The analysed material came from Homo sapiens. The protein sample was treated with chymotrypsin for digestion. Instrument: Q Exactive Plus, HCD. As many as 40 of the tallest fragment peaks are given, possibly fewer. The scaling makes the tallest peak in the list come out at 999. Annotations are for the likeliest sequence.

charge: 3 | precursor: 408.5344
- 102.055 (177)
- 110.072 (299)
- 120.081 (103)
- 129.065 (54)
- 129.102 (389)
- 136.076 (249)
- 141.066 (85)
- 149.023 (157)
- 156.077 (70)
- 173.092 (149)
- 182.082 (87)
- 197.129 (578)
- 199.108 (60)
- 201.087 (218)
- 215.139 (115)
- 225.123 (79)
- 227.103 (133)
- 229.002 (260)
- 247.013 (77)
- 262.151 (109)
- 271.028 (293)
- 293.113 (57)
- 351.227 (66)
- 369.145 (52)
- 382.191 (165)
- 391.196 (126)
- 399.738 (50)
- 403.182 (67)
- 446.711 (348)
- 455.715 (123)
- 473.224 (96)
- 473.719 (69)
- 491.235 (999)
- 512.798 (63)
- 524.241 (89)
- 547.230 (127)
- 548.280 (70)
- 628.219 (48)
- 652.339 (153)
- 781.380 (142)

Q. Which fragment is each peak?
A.
491.235 y8(2+)
446.711 y7-H2O(2+)
136.076 immonium Y
201.087 int AE
102.055 a1
382.191 y6-H2O(2+)
652.339 y5
173.092 int AE-CO
781.380 y6
391.196 y6(2+)
455.715 y7(2+)
215.139 a2
524.241 y4
182.082 y1
225.123 b2-H2O

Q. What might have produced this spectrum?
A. ELAEEKREGY
Est. probability: 0.99

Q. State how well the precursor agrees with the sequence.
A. The calculated m/z equals 408.5349; accordingly, the error equals -1.3 ppm.

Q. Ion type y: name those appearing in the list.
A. y1, y4, y5, y6, y7 and y8.

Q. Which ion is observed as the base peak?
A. The peak at m/z 491.235 is the ion y8(2+), which here means the last 8 residues (AEEKREGY), charge 2+.